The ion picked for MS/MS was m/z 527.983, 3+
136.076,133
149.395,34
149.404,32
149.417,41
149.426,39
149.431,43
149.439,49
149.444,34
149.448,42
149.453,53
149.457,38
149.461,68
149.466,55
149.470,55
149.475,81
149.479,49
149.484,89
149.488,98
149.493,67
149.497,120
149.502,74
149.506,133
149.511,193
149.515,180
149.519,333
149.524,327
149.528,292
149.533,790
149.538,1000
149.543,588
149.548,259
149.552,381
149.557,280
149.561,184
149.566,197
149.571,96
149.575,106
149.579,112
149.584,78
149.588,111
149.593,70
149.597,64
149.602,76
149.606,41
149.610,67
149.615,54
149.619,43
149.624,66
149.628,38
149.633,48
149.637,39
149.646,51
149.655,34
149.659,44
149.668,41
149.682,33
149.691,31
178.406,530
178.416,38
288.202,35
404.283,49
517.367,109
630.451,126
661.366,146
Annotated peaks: 288.202 [y2], 661.366 [y5], 404.283 [b1], 517.367 [b2], 630.451 [b3], 136.076 [Y immonium]
ID: [+304.2071]-VLLYQPFELR (good)
Modified residues: a TMTpro tag on the N-terminus
Molecular formula: C70[13C]7H121N15[15N]2O18
Theoretical neutral mass: 1580.9251 Da
Share of listed intensity explained: 7%
Cleavages seen: 5 of 9
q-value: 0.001
Organism: Homo sapiens
Precursor neutral mass: 1580.927 Da

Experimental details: Sampled organism(s): Homo sapiens. The digest was prepared with trypsin. The instrument in this experiment was Orbitrap Fusion Lumos; ions were fragmented by HCD.